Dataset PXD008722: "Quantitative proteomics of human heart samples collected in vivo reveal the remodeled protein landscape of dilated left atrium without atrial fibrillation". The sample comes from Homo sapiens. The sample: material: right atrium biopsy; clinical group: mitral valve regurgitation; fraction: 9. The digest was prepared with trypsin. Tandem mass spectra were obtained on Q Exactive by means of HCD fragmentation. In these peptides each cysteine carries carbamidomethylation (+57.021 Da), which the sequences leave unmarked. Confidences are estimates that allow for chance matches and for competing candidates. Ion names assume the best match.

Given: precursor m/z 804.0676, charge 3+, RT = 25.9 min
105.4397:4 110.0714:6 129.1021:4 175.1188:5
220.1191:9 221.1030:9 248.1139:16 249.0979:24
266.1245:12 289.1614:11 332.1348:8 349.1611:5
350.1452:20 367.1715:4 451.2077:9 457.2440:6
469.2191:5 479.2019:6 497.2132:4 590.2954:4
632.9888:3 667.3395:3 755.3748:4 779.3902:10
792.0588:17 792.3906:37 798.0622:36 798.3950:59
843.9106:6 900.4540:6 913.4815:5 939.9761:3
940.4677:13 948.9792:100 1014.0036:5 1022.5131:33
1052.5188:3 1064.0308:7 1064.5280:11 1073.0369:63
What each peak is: {"immonium H": 110.0714, "y1": 175.1188, "b2-H2O": 248.1139, "b2-NH3": 249.0979, "b2": 266.1245, "y2": 289.1614, "b3-H2O": 349.1611, "b3-NH3": 350.1452, "b3": 367.1715, "y7^2": 457.2440, "b4-NH3": 497.2132, "y9^2": 590.2954, "y12^2": 779.3902, "precursor-H2O^3": 798.0622, "precursor-NH3^3": 798.3950, "y13^2": 843.9106, "y14^2": 900.4540, "y7": 913.4815, "y15-H2O^2": 939.9761, "y15^2": 948.9792, "y16-NH3^2": 1014.0036, "y16^2": 1022.5131, "b17-H2O^2": 1052.5188, "y17-H2O^2": 1064.0308, "y17-NH3^2": 1064.5280, "y17^2": 1073.0369}
Best candidate: QHTFPLESYKHEPERLENR
Reliability: very strong
Other possibilities: none in contention
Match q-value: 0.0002; Measured neutral mass: 2409.181 Da; Stretches of unproven order: Q1-H2, S8-K10, H11-E12, P13-E17